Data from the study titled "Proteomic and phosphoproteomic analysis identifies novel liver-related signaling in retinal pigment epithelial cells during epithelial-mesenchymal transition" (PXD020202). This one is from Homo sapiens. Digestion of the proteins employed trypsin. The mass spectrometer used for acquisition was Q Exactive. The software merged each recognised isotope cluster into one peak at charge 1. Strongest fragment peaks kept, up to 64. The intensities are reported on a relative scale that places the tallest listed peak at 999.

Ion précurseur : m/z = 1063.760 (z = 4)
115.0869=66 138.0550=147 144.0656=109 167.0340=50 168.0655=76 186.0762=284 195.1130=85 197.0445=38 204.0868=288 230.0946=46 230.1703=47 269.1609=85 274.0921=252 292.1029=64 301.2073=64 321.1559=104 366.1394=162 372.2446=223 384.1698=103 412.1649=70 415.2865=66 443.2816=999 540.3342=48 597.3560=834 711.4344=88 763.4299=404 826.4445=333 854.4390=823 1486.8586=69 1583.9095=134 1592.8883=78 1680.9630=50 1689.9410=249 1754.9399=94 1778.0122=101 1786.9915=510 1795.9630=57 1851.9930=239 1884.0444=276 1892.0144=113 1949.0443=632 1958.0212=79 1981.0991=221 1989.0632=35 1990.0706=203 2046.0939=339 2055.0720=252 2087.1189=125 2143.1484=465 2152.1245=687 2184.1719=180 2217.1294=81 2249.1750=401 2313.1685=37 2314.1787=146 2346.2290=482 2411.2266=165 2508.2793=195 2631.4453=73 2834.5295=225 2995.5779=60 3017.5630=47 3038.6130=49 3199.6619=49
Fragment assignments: none
Ranked matches: no confident match
Precursor neutral mass: 4251.011 Da